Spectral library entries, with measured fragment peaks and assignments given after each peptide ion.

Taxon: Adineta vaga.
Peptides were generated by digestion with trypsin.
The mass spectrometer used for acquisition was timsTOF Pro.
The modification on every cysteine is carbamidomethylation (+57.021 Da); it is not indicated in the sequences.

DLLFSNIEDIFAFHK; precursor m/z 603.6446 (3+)
• 229.116 : 6 <b2>
• 261.161 : 6 <internal LF>
• 284.177 : 14 <y2>
• 286.142 : 6
• 315.170 : 10
• 331.140 : 13 <internal FSN-18>
• 342.200 : 7 <b3>
• 349.150 : 16 <internal FSN>
• 359.138 : 6
• 431.239 : 13 <y3>
• 434.238 : 29
• 444.225 : 9
• 448.231 : 9
• 462.235 : 22 <internal LFSN>
• 463.220 : 6
• 464.177 : 8
• 484.265 : 8 <y4-18>
• 502.278 : 24 <y4>
• 515.924 : 8
• 542.282 : 6
• 543.287 : 7
• 558.293 : 12 <b5-18>
• 573.263 : 7
• 575.322 : 8
• 576.829 : 7
• 585.299 : 6
• 598.825 : 8
• 617.322 : 9 <y10^2+>
• 622.804 : 8
• 631.341 : 9
• 649.325 : 11
• 649.350 : 62 <y5>
• 651.824 : 6 <y11-18^2+>
• 652.328 : 14 <y11-17^2+>
• 652.841 : 7
• 653.803 : 8
• 659.133 : 8
• 660.831 : 49 <y11^2+>
• 666.332 : 6
• 672.328 : 10 <b6-18>
• 711.867 : 7
• 726.363 : 11
• 733.337 : 6
• 734.368 : 27 <y12^2+>
• 734.873 : 30 <y12^2+ M+1>
• 762.431 : 33 <y6>
• 763.395 : 7
• 790.917 : 27 <y13^2+>
• 791.814 : 9
• 802.358 : 8
• 819.394 : 6
• 832.409 : 8
• 859.449 : 6 <y7-18>
• 860.377 : 6
• 877.454 : 93 <y7>
• 879.468 : 15
• 887.447 : 10
• 988.482 : 23 <y8-18>
• 1006.495 : 100 <y8>
• 1016.481 : 9
• 1101.568 : 6 <y9-18>
• 1119.573 : 37 <y9>
• 1233.629 : 17 <y10>
• 1304.612 : 6
Confidence: 99%